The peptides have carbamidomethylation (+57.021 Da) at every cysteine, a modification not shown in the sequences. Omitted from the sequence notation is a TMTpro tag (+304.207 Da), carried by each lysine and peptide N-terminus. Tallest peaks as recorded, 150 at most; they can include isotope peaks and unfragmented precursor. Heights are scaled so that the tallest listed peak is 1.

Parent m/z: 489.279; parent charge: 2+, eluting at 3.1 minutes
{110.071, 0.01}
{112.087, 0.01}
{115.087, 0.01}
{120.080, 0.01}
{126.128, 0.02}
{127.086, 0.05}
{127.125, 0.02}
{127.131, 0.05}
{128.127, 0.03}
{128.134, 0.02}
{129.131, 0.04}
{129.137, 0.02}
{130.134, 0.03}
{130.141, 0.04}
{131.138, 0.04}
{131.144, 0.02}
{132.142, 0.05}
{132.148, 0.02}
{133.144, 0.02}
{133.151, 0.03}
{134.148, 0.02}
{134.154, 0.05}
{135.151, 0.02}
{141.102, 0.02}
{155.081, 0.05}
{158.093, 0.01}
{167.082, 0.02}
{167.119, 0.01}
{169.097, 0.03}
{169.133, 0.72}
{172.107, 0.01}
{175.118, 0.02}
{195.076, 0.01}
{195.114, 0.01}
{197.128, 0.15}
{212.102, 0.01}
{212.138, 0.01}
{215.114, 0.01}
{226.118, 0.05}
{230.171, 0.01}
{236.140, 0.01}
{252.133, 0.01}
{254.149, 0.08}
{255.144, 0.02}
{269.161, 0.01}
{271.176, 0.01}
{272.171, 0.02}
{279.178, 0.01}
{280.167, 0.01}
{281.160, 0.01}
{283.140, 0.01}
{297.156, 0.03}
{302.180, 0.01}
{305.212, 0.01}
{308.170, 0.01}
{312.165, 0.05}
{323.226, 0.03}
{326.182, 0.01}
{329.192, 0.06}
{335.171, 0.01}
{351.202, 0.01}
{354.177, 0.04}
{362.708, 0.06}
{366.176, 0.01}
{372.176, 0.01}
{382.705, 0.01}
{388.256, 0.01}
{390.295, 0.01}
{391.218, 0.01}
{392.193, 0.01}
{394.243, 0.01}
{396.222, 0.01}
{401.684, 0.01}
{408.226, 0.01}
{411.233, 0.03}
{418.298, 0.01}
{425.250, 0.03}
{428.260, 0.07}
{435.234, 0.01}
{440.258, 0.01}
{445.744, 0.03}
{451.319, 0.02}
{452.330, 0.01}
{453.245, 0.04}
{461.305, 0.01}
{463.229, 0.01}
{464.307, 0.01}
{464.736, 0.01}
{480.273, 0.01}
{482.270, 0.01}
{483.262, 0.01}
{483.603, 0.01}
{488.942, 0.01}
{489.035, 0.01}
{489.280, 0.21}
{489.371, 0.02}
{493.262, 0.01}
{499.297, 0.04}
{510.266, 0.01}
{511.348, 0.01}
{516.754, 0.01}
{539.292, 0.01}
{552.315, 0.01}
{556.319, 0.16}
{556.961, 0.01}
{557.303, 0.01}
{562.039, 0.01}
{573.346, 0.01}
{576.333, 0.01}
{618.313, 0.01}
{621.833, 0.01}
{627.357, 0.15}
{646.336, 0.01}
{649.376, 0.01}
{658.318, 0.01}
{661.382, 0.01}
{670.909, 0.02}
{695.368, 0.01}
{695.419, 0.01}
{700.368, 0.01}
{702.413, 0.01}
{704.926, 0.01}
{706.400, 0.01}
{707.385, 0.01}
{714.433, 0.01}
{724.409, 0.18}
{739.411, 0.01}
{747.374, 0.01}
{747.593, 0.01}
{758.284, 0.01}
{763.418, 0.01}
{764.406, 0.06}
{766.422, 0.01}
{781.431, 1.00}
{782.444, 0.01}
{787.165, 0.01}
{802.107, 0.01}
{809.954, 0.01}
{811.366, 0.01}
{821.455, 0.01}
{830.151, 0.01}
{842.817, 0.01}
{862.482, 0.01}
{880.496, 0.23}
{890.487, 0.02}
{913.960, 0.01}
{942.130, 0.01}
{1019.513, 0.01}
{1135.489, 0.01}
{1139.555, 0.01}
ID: MAAAGPR
Probability correct: 90%
Share of listed intensity explained: 19%
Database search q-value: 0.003
Source protein: Desmocollin-3 (DSC3, Q14574)
Residues: 1-7
Protein's organism: Homo sapiens
Order not fixed by the main ion series: M1-A2
What each peak is: 489.28 -> prec 2+ | 329.19 -> y3 | 127.13 -> reporter ion | 134.15 -> reporter ion | 312.17 -> y3-NH3 | 132.14 -> reporter ion | 131.14 -> reporter ion | 130.14 -> reporter ion | 129.13 -> reporter ion | 130.13 -> reporter ion | 128.13 -> reporter ion | 133.15 -> reporter ion | 131.14 -> reporter ion | 128.13 -> reporter ion | 129.14 -> reporter ion | 126.13 -> reporter ion | 127.13 -> reporter ion | 133.14 -> reporter ion | 175.12 -> y1 | 134.15 -> reporter ion | 132.15 -> reporter ion | 255.14 -> y2-NH3 | 272.17 -> y2 | 135.15 -> reporter ion | 112.09 -> R-NH3 immonium | 480.27 -> prec-H2O 2+ | 158.09 -> y1-NH3 | 649.38 -> b4 | 305.21 -> intact tag | 236.14 -> y5 2+ | 706.40 -> b5

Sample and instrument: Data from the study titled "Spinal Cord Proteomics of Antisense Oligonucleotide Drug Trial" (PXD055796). The sample was obtained from Homo sapiens. Experimental condition: run type: fraction series; material: spinal cord tissue; extract: high-pH reversed-phase peptide fraction; fraction: 60. The proteins underwent trypsin digestion. MS instrument: Orbitrap Astral | fragmentation: HCD.